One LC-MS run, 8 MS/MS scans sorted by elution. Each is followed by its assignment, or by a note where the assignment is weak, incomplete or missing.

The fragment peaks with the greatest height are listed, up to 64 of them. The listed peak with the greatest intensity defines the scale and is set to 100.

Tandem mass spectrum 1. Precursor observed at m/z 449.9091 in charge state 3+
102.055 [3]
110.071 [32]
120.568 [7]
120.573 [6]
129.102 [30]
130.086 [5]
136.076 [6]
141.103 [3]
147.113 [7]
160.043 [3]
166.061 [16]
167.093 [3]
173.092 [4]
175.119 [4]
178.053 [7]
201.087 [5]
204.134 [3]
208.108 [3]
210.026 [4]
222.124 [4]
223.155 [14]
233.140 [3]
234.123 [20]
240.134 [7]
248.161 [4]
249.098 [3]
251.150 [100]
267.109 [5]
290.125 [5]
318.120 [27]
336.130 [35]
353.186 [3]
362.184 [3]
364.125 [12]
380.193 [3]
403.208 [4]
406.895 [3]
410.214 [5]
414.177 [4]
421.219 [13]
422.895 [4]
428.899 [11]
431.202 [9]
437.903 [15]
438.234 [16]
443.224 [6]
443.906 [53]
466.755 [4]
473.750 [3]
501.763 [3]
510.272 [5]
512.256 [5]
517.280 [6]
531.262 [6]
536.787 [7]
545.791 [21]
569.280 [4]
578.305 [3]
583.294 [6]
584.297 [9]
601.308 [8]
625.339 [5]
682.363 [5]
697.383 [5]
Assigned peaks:
* 147.113 = y1
* 512.256 = y4
* 625.339 = y5
* 410.214 = y6++
* 466.755 = y7++
* 510.272 = y8++
* 545.791 = y9++
* 406.895 = y10+++
* 601.308 = b10++
* 129.102 = y1-H2O
* 130.086 = y1-NH3
* 501.763 = y8-NH3++
* 536.787 = y9-H2O++
* 240.134 = b2-H2O
* 353.186 = b6-H2O++
* 102.055 = a1
* 443.906 = precursor-H2O+++
* 110.071 = imm(H)
Top candidate: EKASLH(cam)LNNHK, tentative, 45%; else EKASLHLNNH(cam)K, speculative, 25%; else something else, speculative, 30%

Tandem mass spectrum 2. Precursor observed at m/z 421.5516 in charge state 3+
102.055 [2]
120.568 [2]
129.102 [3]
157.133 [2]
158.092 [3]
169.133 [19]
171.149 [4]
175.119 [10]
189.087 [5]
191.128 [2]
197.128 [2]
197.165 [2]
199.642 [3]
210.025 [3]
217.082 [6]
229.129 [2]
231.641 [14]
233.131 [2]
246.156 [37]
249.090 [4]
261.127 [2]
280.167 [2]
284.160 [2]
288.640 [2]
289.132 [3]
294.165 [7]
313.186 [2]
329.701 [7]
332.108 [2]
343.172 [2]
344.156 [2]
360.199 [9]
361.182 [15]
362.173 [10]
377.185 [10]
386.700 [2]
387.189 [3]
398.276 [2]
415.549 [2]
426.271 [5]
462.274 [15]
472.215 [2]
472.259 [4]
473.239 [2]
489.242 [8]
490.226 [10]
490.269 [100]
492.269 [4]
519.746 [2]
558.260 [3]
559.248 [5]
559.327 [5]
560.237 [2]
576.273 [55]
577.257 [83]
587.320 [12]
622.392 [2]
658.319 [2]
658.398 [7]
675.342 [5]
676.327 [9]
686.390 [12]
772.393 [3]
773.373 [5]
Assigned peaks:
* 175.119 = y1
* 246.156 = y2
* 361.182 = y3
* 490.226 = y4
* 577.257 = y5
* 289.132 = y5++
* 676.327 = y6
* 773.373 = y7
* 387.189 = y7++
* 377.185 = b3
* 490.269 = b4
* 587.320 = b5
* 294.165 = b5++
* 686.390 = b6
* 158.092 = y1-NH3
* 229.129 = y2-NH3
* 343.172 = y3-H2O
* 344.156 = y3-NH3
* 472.215 = y4-H2O
* 559.248 = y5-H2O
* 658.319 = y6-H2O
* 313.186 = b3-CH4SO
* 426.271 = b4-CH4SO
* 472.259 = b4-H2O
* 473.239 = b4-NH3
* 622.392 = b6-CH4SO
* 462.274 = a4
* 559.327 = a5
* 658.398 = a6
* 415.549 = precursor-H2O+++
* 169.133 = PV-CO internal
* 189.087 = SE-CO internal
* 197.128 = PV internal
* 217.082 = SE internal
* 233.131 = M(ox)I-CO internal
* 249.090 = TM(ox) internal
* 261.127 = M(ox)I internal
* 284.160 = PVS internal
* 332.108 = SEN(deam) internal
* 362.173 = TM(ox)I internal
* 102.055 = imm(E)
Top candidate: KTM(ox)IPVSEN(deam)AR, firm, 99%

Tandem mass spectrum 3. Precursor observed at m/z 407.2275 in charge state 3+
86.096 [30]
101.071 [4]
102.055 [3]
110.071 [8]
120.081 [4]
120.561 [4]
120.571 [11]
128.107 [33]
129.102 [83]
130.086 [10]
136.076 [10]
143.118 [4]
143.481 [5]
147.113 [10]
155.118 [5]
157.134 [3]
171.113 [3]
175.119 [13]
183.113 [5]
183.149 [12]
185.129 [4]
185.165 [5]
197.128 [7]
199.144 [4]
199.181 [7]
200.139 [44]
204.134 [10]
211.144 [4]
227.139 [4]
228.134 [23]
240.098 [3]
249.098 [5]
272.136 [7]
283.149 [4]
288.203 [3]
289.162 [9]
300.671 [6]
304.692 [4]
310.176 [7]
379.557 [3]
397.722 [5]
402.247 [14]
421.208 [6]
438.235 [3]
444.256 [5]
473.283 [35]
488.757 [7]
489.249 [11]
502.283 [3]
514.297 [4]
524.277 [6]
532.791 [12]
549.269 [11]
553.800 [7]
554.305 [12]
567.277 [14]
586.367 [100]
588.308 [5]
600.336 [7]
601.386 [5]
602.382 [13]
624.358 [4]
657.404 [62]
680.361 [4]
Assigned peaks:
* 147.113 = y1
* 310.176 = y2
* 438.235 = y3
* 567.277 = y4
* 680.361 = y5
* 532.791 = y8++
* 129.102 = y1-H2O
* 130.086 = y1-NH3
* 421.208 = y3-NH3
* 549.269 = y4-H2O
* 524.277 = y8-NH3++
* 128.107 = a1
* 86.096 = imm(L/I)
* 101.071 = imm(Q)
* 102.055 = imm(E)
* 136.076 = imm(Y)
Top candidate: (ac)-IKQQIEQYK, speculative, 35%; else IK(ac)QQIEQYK, speculative, 5%; else something else, tentative, 60%

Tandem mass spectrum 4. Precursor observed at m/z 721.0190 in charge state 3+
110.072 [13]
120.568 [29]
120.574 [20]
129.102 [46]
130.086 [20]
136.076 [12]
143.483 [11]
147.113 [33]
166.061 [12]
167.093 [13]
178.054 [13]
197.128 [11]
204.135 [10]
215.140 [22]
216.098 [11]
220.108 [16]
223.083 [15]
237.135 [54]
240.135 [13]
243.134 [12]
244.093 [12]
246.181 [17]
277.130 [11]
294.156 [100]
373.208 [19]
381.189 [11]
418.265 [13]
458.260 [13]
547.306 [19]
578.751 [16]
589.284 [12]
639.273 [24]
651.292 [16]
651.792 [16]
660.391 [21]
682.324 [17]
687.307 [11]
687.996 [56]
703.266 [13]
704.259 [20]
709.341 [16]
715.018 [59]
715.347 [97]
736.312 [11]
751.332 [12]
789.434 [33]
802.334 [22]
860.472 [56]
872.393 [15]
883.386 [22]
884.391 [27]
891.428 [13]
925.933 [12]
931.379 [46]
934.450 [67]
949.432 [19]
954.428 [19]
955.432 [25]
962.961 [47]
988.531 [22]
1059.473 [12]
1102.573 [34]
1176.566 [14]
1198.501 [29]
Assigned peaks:
* 147.113 = y1
* 246.181 = y2
* 418.265 = y4
* 547.306 = y5
* 660.391 = y6
* 789.434 = y7
* 860.472 = y8
* 988.531 = y9
* 1102.573 = y10
* 934.450 = y16++
* 687.996 = y17+++
* 294.156 = b2
* 381.189 = b3
* 639.273 = b5
* 802.334 = b6
* 931.379 = b7
* 1059.473 = b8
* 651.292 = b10++
* 751.332 = b12++
* 872.393 = b14++
* 129.102 = y1-H2O
* 130.086 = y1-NH3
* 925.933 = y16-NH3++
* 578.751 = b9-NH3++
* 949.432 = b16-H2O++
* 715.018 = precursor-H2O+++
* 715.347 = precursor-NH3+++
* 215.140 = EI-CO internal
* 243.134 = EI internal
* 110.072 = imm(H)
* 136.076 = imm(Y)
* 651.792 = b10++ isotope
Top candidate: VH(cam)SEEYEKNQAEIEATVK, tentative, 55%; else (cam)-VHSEEYEKNQAEIEATVK, speculative, 15%; else something else, speculative, 30%

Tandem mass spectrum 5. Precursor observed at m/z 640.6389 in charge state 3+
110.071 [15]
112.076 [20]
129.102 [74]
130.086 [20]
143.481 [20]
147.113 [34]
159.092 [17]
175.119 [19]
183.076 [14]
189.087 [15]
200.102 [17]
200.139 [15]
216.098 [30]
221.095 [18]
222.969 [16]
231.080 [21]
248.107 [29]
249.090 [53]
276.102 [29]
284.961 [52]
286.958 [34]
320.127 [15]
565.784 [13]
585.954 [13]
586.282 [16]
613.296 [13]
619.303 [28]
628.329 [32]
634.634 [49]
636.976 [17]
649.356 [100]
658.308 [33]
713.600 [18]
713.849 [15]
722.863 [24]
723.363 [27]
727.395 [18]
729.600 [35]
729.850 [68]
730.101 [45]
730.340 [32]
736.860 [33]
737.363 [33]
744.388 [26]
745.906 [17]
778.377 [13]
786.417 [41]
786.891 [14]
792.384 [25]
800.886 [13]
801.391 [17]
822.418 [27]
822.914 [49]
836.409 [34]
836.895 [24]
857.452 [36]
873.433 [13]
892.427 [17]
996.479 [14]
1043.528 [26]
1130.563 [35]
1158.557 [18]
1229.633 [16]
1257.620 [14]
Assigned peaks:
* 147.113 = y1
* 649.356 = y5
* 786.417 = y6
* 857.452 = y7
* 1043.528 = y8
* 1130.563 = y9
* 565.784 = y9++
* 1229.633 = y10
* 736.860 = y12++
* 800.886 = y13++
* 836.409 = y14++
* 249.090 = b2
* 320.127 = b3
* 129.102 = y1-H2O
* 130.086 = y1-NH3
* 792.384 = y13-NH3++
* 231.080 = b2-H2O
* 221.095 = a2
* 619.303 = precursor-CH4SO+++
* 634.634 = precursor-H2O+++
* 110.071 = imm(H)
* 159.092 = imm(W)
* 737.363 = y12++ isotope
* 801.391 = y13++ isotope
Top candidate: M(ox)TAQS(fo)QVSWAHPEYIK, good, 85%; else something else, speculative, 15%

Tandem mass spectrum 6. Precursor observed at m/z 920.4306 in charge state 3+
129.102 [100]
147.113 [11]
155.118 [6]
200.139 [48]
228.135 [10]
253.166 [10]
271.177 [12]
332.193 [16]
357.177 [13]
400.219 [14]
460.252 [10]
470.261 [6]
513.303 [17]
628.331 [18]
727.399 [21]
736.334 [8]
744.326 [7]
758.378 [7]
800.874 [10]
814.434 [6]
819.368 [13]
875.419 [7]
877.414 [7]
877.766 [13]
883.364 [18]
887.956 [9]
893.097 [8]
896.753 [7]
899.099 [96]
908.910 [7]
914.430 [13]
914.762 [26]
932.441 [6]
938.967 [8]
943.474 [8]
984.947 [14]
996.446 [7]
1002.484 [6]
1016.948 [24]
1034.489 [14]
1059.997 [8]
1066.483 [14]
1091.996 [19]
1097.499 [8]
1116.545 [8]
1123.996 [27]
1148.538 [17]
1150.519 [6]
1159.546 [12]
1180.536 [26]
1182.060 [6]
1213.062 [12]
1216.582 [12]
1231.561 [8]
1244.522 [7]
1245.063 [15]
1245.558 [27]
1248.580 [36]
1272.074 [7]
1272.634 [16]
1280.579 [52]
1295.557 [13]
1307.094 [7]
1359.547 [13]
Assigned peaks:
* 147.113 = y1
* 332.193 = y3
* 460.252 = y4
* 883.364 = y7
* 996.446 = y8
* 1097.499 = y9
* 1244.522 = y10
* 1359.547 = y11
* 744.326 = y12++
* 800.874 = y13++
* 908.910 = y15++
* 1016.948 = y17++
* 1066.483 = y18++
* 1123.996 = y19++
* 1180.536 = y20++
* 1245.063 = y21++
* 1280.579 = y22++
* 896.753 = y23+++
* 200.139 = b2
* 271.177 = b3
* 400.219 = b4
* 513.303 = b5
* 628.331 = b6
* 727.399 = b7
* 814.434 = b8
* 943.474 = b9
* 1159.546 = b11
* 1272.634 = b12
* 758.378 = b14++
* 938.967 = b17++
* 1150.519 = b20++
* 1307.094 = b23++
* 129.102 = y1-H2O
* 1295.557 = y11-CH4SO
* 984.947 = y17-CH4SO++
* 1034.489 = y18-CH4SO++
* 1091.996 = y19-CH4SO++
* 1148.538 = y20-CH4SO++
* 1213.062 = y21-CH4SO++
* 1248.580 = y22-CH4SO++
* 1272.074 = y22-NH3++
* 253.166 = b3-H2O
* 899.099 = precursor-CH4SO+++
* 914.430 = precursor-H2O+++
* 914.762 = precursor-NH3+++
* 1245.558 = y21++ isotope
Top candidate: AKAELDVSESELKDM(ox)TIMM(diox)EQGQK, tentative, 55%; else AKAELDVSESELKDM(ox)TIM(diox)MEQGQK, speculative, 35%

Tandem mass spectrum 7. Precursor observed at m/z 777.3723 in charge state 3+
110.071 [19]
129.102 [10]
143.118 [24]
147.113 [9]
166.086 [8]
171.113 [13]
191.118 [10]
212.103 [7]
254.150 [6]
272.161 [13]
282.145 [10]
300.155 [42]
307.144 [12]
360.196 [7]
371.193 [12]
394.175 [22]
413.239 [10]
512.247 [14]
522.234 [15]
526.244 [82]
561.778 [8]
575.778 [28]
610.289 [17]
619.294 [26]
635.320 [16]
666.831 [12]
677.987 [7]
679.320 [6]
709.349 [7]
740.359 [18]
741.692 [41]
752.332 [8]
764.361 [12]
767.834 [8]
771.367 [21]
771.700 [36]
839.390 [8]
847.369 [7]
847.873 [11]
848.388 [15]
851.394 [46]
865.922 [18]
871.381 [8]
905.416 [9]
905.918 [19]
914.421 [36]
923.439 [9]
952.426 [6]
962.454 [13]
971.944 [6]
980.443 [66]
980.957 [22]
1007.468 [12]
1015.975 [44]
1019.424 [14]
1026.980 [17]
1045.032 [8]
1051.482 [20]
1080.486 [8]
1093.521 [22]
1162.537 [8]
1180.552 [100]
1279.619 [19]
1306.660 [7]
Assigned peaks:
* 147.113 = y1
* 307.144 = y2
* 394.175 = y3
* 522.234 = y4
* 635.320 = y5
* 764.361 = y6
* 851.394 = y7
* 980.443 = y8
* 1093.521 = y9
* 1180.552 = y10
* 1279.619 = y11
* 865.922 = y15++
* 923.439 = y16++
* 1015.975 = y18++
* 300.155 = b3
* 371.193 = b4
* 914.421 = b9
* 1051.482 = b10
* 526.244 = b10++
* 575.778 = b11++
* 619.294 = b12++
* 740.359 = b14++
* 848.388 = b16++
* 129.102 = y1-H2O
* 1162.537 = y10-H2O
* 971.944 = y17-NH3++
* 1007.468 = y18-NH3++
* 282.145 = b3-H2O
* 610.289 = b12-H2O++
* 666.831 = b13-H2O++
* 839.390 = b16-H2O++
* 272.161 = a3
* 771.367 = precursor-H2O+++
* 771.700 = precursor-NH3+++
* 110.071 = imm(H)
Top candidate: (fo)-GTIANDKGEHVSIESEIQSC(cam)K, tentative, 50%; else GT(fo)IANDKGEHVSIESEIQSC(cam)K, speculative, 35%; else something else, speculative, 15%

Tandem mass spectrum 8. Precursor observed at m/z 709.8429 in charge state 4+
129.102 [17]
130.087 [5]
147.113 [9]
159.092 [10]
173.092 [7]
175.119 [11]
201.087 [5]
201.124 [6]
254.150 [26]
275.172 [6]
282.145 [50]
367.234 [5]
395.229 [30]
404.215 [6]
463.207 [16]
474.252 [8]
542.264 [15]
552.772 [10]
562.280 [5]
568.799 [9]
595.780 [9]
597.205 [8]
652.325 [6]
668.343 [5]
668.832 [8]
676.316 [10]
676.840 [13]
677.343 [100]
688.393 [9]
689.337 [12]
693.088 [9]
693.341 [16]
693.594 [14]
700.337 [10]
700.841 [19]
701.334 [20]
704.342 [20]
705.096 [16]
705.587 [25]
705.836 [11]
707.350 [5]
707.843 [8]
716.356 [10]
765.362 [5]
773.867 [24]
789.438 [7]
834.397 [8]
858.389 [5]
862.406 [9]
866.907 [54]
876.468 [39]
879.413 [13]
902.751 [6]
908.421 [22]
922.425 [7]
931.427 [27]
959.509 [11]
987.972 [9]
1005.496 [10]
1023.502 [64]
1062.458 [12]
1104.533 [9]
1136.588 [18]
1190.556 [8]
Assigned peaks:
* 175.119 = y1
* 463.207 = y3
* 562.280 = y4
* 676.316 = y5
* 1062.458 = y8
* 1190.556 = y9
* 595.780 = y9++
* 652.325 = y10++
* 716.356 = y11++
* 773.867 = y12++
* 866.907 = y13++
* 931.427 = y14++
* 987.972 = y15++
* 879.413 = y20+++
* 908.421 = y21+++
* 201.124 = b2
* 862.406 = b7
* 1104.533 = b9
* 552.772 = b9++
* 707.350 = y11-H2O++
* 707.843 = y11-NH3++
* 765.362 = y12-NH3++
* 858.389 = y13-NH3++
* 922.425 = y14-H2O++
* 705.587 = precursor-NH3++++
* 159.092 = imm(W)
* 705.836 = precursor-NH3++++ isotope
Top candidate: ISKQNM(diox)QLEWDQLKEQENVC(cam)QR, good, 85%; else something else, speculative, 15%

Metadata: Source species: Caenorhabditis elegans. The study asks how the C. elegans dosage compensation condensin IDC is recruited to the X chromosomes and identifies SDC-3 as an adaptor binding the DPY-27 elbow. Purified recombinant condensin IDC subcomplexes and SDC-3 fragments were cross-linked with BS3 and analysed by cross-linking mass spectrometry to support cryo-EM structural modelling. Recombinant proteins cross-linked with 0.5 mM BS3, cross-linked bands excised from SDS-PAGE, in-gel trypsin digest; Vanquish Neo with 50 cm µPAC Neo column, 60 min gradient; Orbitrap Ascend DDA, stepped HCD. Digestion enzyme: trypsin. The instrument was Orbitrap Ascend.